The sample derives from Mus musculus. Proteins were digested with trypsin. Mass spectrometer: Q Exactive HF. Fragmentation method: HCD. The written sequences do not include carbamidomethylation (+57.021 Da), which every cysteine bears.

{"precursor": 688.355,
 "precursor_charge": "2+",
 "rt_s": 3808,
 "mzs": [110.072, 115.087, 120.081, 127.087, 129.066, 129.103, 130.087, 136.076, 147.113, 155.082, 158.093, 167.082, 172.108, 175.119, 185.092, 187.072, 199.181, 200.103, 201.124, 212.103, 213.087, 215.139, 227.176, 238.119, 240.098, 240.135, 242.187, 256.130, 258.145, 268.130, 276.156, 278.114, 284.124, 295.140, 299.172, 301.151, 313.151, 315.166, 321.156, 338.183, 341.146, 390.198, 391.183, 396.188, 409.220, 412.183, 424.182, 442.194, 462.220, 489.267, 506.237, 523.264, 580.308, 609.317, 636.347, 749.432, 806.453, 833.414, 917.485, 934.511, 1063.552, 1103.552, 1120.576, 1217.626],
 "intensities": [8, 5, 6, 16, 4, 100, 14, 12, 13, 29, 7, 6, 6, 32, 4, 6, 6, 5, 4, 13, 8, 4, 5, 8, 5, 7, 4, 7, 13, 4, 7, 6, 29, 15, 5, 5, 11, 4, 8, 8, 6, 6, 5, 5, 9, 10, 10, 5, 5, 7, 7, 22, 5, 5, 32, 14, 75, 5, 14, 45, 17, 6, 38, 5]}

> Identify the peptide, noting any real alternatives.
  TGPGEQGLLNAYR (prob. 99%)

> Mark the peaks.
internal GP-CO at 127.087, imm Y at 136.076, internal GP at 155.082, y(1)-NH3 at 158.093, y(1) at 175.119, internal GE at 187.072, internal LL-CO at 199.181, internal GPG at 212.103, internal LL at 227.176, b(3)-H2O at 238.119, b(3) at 256.130, internal PGE at 284.124, b(4)-H2O at 295.140, internal QGL at 299.172, b(4) at 313.151, y(2)-NH3 at 321.156, y(2) at 338.183, internal GPGE at 341.146, y(3) at 409.220, internal PGEQ at 412.183, b(5)-H2O at 424.182, b(5) at 442.194, y(4)-NH3 at 506.237, y(4) at 523.264, y(11) 2+ at 609.317, y(5) at 636.347, y(6) at 749.432, y(7) at 806.453, y(8)-NH3 at 917.485, y(8) at 934.511, y(9) at 1063.552, y(10)-NH3 at 1103.552, y(10) at 1120.576, y(11) at 1217.626

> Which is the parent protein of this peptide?
FERM domain-containing protein 8 (Frmd8, Q3UFK8), residues 223 to 235.

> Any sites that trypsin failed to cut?
Missed cleavages: none.

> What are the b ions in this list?
b3, b4 and b5.

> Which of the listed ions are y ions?
y1, y2, y3, y4, y5, y6, y7, y8, y9, y10 and y11.